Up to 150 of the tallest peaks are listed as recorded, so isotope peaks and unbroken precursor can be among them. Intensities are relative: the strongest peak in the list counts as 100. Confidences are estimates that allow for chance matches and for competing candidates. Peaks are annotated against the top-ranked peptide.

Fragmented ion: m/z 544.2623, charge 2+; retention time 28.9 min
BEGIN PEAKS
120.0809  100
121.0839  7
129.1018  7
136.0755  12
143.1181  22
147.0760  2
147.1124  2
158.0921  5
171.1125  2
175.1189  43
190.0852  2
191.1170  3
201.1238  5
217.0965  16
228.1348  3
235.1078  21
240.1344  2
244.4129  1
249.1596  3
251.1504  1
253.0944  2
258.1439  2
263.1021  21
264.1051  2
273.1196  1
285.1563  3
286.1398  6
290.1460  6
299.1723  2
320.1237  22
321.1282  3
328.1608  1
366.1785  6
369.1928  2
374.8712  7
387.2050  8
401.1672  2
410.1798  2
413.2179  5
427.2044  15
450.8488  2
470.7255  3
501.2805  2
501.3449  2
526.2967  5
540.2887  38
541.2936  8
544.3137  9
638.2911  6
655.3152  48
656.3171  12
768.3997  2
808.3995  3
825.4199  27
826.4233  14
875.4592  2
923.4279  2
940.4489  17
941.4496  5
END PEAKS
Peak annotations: 175.12 = y1 +R, 290.15 = y2 +D, 427.20 = y3 +H, 540.29 = y4 +L, 655.32 = y5 +D, 328.16 = y5^2+, 768.40 = y6 +I, 825.42 = y7 +G, 413.22 = y7^2+, 940.45 = y8 +D, 470.73 = y8^2+, 263.10 = b2 +FD, 320.12 = b3 +G, 158.09 = y1-17, 273.12 = y2-17, 410.18 = y3-17, 638.29 = y5-17, 808.40 = y7-17, 923.43 = y8-17, 235.11 = a2, 143.12 = internal GI-28, 171.11 = internal GI, 251.15 = internal LH, 253.09 = internal HD, 286.14 = internal DGI, 366.18 = internal DLH, 401.17 = internal DGID, 120.08 = imm. F, 121.08 = imm. F isotope, 264.11 = b2 isotope, 321.13 = b3 isotope, 541.29 = y4 isotope, 656.32 = y5 isotope, 826.42 = y7 isotope, 941.45 = y8 isotope
Interpretation: FDGIDLHDR
Probability: 99%
Chemical formula: C47H70N14O16
Error: +0.6 ppm
Explained intensity: 82%
Backbone bonds with an ion: 8 of 8
Order not shown by the fragments: none

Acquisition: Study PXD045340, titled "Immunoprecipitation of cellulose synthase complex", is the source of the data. Taxonomy: Arabidopsis thaliana. Experimental condition: material: seedlings; genotype: expressing LTi6b-GFP; treatment: control bait LTi6b-GFP; time: 10 days old; extract: GFP-Trap immunoprecipitation, on-bead trypsin digest. Digestion was done with trypsin. Spectra were recorded on Q Exactive using HCD fragmentation.